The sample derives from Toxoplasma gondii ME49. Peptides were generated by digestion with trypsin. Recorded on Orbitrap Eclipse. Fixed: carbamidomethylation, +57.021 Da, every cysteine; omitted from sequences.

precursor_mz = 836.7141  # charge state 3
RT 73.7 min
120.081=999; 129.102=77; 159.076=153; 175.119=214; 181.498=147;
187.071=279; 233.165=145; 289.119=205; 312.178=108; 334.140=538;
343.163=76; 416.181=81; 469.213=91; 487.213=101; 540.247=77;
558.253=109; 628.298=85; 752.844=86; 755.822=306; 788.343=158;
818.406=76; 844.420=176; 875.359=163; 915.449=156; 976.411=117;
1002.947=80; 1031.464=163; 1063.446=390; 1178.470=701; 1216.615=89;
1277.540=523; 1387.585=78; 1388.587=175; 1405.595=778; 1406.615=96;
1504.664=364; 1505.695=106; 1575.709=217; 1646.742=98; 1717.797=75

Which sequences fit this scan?
1) DAFIGSAEAAAVQVDSTSCCGVHR, 99%

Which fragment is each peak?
[(175.119, "y1+"), (312.178, "y2+"), (628.298, "y5+"), (788.343, "y6+"), (875.359, "y7+"), (976.411, "y8+"), (1063.446, "y9+"), (1178.470, "y10+"), (1277.540, "y11+"), (1405.595, "y12+"), (1504.664, "y13+"), (752.844, "y13++"), (1575.709, "y14+"), (1646.742, "y15+"), (1717.797, "y16+"), (1002.947, "y19++"), (1031.464, "y20++"), (187.071, "b2+"), (334.140, "b3+"), (1387.585, "y12-H2O+"), (1388.587, "y12-NH3+"), (159.076, "a2+"), (343.163, "internal QVD"), (120.081, "imm. F")]

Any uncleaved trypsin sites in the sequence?
Count: 0.

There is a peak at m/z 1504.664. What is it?
m/z 1504.664 = y13+; the last 13 residues (VQVDSTSCCGVHR), charge 1+.

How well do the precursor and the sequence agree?
The m/z calculates to 836.7129, so the error is +1.4 ppm.